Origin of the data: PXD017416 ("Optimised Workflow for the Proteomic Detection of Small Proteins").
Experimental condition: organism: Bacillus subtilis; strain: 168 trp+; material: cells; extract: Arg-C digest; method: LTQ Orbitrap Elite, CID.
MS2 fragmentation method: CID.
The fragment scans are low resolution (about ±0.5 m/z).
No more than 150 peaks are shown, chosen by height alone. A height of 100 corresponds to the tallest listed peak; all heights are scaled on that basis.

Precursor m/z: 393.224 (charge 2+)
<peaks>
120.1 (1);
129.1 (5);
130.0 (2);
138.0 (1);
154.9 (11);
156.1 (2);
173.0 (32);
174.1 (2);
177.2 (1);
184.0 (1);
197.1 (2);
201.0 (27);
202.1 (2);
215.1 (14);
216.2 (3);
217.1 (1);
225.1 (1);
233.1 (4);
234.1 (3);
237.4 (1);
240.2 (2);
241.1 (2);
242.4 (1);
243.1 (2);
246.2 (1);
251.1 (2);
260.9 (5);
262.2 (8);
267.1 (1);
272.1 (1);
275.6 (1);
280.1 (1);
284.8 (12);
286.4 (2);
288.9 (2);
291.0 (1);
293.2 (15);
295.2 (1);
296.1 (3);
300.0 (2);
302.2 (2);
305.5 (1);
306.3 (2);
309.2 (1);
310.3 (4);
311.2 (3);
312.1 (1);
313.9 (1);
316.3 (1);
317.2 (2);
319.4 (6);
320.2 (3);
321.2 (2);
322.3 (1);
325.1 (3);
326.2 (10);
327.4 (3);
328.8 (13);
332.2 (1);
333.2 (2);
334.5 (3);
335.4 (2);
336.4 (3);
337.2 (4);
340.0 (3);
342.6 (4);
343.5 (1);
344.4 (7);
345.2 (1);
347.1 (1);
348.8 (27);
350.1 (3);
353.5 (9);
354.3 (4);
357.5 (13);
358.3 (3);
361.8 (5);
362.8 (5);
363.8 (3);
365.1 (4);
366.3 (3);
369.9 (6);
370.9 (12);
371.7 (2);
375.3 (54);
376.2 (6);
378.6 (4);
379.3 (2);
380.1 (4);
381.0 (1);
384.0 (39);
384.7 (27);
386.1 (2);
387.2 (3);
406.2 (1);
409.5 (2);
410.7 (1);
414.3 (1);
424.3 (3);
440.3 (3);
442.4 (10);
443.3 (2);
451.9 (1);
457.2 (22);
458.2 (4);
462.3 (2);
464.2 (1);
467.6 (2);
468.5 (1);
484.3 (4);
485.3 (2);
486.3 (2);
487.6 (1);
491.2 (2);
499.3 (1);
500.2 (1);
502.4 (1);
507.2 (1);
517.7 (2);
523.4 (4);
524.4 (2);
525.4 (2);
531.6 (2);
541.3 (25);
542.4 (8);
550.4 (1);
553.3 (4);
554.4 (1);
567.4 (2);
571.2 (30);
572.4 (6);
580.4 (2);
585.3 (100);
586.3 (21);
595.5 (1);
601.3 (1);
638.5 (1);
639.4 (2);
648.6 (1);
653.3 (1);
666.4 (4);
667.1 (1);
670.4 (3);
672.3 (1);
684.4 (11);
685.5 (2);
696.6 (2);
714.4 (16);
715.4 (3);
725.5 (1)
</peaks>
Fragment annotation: {"585.3": "y5", "293.2": "y5++", "714.4": "y6", "201.0": "b2", "442.4": "b4", "541.3": "b5", "326.2": "y3-H2O", "296.1": "b3-H2O", "424.3": "b4-H2O", "173.0": "a2", "384.0": "precursor-H2O++", "443.3": "b4 M+1", "542.4": "b5 M+1", "586.3": "y5 M+1", "715.4": "y6 M+1"}
Interpretation: AEIKVPE
Match confidence: 90%
PTMs: none
Chemical formula: C35H60N8O12
Matched intensity: 37%
Bonds covered: 4 of 6
Peptide ends: one end was not made by the enzyme